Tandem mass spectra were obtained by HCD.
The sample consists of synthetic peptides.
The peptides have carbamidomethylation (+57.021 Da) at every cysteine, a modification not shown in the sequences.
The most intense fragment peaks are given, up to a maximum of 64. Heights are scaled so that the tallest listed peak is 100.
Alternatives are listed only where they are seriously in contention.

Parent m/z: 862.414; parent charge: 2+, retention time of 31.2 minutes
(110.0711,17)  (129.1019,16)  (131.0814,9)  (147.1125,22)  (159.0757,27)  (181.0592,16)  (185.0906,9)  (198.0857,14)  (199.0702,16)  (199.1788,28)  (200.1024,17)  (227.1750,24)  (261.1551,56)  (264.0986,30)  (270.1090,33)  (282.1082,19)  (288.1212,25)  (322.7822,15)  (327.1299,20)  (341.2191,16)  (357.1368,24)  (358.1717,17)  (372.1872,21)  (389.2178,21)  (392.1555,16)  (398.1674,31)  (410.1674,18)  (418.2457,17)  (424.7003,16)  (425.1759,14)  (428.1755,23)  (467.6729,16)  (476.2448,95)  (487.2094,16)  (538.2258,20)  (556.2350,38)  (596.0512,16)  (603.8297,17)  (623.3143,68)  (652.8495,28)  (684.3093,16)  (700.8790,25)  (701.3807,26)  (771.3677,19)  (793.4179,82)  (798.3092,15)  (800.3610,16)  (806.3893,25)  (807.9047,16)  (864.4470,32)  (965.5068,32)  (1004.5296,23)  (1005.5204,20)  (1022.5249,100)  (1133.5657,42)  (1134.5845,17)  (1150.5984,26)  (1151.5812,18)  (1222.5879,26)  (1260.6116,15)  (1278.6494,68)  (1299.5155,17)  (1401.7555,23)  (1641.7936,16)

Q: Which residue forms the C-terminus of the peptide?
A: Residue: lysine (K).

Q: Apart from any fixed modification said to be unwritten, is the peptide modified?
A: Nope.

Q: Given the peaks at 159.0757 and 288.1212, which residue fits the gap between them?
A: The gap equals 129.0455 and corresponds to glutamate (E), which has a residue mass of 129.0426.

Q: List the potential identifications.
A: GTESAGAQGTAGLFSQGGK 0.99

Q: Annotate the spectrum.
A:
129.1019: y1-H2O
131.0814: a2
147.1125: y1
159.0757: b2
200.1024: int AQ
261.1551: y3
270.1090: b3-H2O
288.1212: b3
357.1368: b4-H2O
358.1717: int AQGT
372.1872: y4-NH3
389.2178: y4
428.1755: b5-H2O
476.2448: y5
556.2350: b7-H2O
623.3143: y6
793.4179: y8
864.4470: y9
965.5068: y10
1004.5296: y11-H2O
1022.5249: y11
1133.5657: y12-NH3
1150.5984: y12
1260.6116: y14-H2O
1278.6494: y14

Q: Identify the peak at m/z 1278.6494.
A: Ion y14 is the peak at m/z 1278.6494: the last 14 residues (GAQGTAGLFSQGGK), charge 1+.